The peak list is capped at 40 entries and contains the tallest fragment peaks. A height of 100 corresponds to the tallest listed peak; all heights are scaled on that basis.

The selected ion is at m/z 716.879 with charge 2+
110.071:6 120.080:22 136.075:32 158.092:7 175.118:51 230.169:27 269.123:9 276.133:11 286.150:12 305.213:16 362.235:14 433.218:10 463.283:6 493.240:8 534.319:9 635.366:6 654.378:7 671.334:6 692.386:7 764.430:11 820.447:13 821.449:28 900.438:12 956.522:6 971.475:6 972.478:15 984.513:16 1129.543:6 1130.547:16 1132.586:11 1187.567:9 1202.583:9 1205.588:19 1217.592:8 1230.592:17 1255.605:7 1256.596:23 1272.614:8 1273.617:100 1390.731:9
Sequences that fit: {"(+304.21)-GTATGAGYFQR": 0.99}
Elemental formula: C57[13C]7H98N16[15N]2O19
Theoretical neutral mass: 1431.7431 Da
Intensity explained: 33%
Cleavages seen: 7 of 10
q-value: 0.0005
Organism: Mus musculus
Measured neutral mass: 1431.743 Da
Order not shown by the fragments: A6-G7, Y8-Q10
Peaks accounted for:
- 120.080: imm(F)
- 136.075: imm(Y)
- 158.092: y1-NH3+
- 175.118: y1+
- 286.150: y2-NH3+
- 305.213: tag ion
- 362.235: b1+
- 433.218: y3-NH3+
- 463.283: b2+
- 534.319: b3+
- 635.366: b4+
- 692.386: b5+
- 820.447: b7+

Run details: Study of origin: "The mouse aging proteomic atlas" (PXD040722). The sample was prepared from Mus musculus. Recorded for this sample: strain: C57BL/6J; genotype: wild type; mixed in run: ages 6, 15, 24 and 30 months. Cleaved with trypsin. Instrument: Orbitrap Fusion Lumos.